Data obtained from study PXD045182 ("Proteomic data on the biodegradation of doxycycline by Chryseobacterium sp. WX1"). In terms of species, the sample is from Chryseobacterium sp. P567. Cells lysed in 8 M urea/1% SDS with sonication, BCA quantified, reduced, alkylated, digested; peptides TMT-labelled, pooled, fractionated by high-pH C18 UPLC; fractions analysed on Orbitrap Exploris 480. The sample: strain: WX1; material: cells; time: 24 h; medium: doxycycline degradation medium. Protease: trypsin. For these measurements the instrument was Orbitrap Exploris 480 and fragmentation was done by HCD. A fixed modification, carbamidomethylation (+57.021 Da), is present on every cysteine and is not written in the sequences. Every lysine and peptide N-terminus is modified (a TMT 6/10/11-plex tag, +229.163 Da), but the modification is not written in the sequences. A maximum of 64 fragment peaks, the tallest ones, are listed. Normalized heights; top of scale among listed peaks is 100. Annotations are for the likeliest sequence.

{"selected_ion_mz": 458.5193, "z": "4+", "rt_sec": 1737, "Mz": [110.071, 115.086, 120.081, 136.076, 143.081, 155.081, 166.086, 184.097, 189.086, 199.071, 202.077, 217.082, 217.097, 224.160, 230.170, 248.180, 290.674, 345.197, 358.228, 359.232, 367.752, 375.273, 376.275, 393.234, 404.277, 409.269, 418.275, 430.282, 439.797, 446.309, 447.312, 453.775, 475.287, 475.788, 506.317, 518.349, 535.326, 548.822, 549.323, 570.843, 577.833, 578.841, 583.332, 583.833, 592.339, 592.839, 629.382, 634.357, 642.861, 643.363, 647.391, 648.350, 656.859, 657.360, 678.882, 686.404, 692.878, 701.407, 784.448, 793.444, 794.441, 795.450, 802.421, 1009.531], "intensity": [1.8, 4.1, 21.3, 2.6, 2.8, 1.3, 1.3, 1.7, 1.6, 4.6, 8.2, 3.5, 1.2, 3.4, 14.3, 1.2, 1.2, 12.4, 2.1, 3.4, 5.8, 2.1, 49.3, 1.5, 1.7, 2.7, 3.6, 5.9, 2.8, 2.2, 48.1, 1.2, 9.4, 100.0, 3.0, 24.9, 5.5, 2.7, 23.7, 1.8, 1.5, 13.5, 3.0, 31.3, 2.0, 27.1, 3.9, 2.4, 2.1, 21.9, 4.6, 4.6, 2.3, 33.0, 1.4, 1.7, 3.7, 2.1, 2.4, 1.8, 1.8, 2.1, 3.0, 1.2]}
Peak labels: no ion series assigned
Candidate: unidentified
Neutral mass: 1830.048 Da